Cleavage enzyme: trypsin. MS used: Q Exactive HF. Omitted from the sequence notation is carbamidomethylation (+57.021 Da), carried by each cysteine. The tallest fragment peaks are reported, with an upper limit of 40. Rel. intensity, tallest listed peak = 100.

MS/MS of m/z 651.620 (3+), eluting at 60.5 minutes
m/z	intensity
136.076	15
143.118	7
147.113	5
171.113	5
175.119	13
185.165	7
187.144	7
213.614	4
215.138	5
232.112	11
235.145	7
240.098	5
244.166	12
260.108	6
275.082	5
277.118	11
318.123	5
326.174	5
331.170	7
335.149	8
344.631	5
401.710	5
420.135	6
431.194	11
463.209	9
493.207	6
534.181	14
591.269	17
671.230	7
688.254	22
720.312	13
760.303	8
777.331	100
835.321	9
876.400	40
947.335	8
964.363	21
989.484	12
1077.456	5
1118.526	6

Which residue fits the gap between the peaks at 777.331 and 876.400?
The step is 99.069; valine (V) has residue mass 99.068 and matches it.

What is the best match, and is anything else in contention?
CVCNPGFELVGEQQCR (confident, 99%)

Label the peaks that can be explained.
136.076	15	unassigned
143.118	7	unassigned
147.113	5	unassigned
171.113	5	unassigned
175.119	13	y1
185.165	7	unassigned
187.144	7	unassigned
213.614	4	unassigned
215.138	5	unassigned
232.112	11	unassigned
235.145	7	unassigned
240.098	5	unassigned
244.166	12	unassigned
260.108	6	b2
275.082	5	internal CN
277.118	11	internal FE
318.123	5	y2-NH3
326.174	5	unassigned
331.170	7	unassigned
335.149	8	y2
344.631	5	unassigned
401.710	5	unassigned
420.135	6	b3
431.194	11	internal PGFE
463.209	9	y3
493.207	6	unassigned
534.181	14	b4
591.269	17	y4
671.230	7	b6-NH3
688.254	22	b6
720.312	13	y5
760.303	8	y6-NH3
777.331	100	y6
835.321	9	b7
876.400	40	y7
947.335	8	b8-NH3
964.363	21	b8
989.484	12	y8
1077.456	5	b9
1118.526	6	y9

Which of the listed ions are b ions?
b2, b3, b4, b6, b7, b8 and b9.

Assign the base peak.
m/z 777.331 is labelled y6, which refers to the last 6 residues (GEQQCR), charge 1+.

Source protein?
EGF-like domain-containing protein (DPMN_004896, A0A9D4MSG1), residues 496 to 511.